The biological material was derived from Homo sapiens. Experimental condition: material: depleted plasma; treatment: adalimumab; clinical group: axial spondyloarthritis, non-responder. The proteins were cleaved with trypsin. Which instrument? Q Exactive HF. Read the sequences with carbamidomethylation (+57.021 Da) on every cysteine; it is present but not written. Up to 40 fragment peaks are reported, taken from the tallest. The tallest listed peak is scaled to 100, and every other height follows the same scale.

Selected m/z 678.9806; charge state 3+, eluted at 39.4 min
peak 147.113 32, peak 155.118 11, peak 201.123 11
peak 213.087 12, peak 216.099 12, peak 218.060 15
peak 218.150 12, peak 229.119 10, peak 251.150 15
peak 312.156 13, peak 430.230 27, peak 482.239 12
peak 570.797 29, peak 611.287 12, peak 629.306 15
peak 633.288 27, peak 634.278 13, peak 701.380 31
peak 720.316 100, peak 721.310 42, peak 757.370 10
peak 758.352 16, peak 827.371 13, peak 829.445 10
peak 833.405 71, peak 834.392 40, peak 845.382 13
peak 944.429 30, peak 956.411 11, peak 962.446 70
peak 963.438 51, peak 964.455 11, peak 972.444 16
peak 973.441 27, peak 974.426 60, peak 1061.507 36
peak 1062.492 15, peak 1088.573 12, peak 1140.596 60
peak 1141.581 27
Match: IHSGSFQ[+0.9840]SQ[+0.9840]VELSNDQEK
Certainty: good, 95%
Modified residues: deamidation on Q7 and deamidation on Q9
Formula: C85H131N23O35
Theoretical neutral mass: 2033.9178 Da
Precursor error: +1.1 ppm
Backbone bonds with an ion: 11 of 17
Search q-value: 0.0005
Source protein: Apolipoprotein B-100 (APOB, P04114)
Residues: 3639-3656
Protein's organism: Homo sapiens
Measured neutral mass: 2033.920 Da
Residues the ladder does not order: I1-H2, S3-S5, N14-E17
Marked peaks:
147.113 → y1+
201.123 → LS internal
229.119 → Q[+0.9840]V internal
251.150 → b2+
482.239 → b5+
611.287 → b6-H2O+
629.306 → b6+
633.288 → y5+
720.316 → y6+
758.352 → b7+
827.371 → b8-H2O+
833.405 → y7+
845.382 → b8+
944.429 → y8-H2O+
956.411 → b9-H2O+
962.446 → y8+
974.426 → b9+
1061.507 → y9+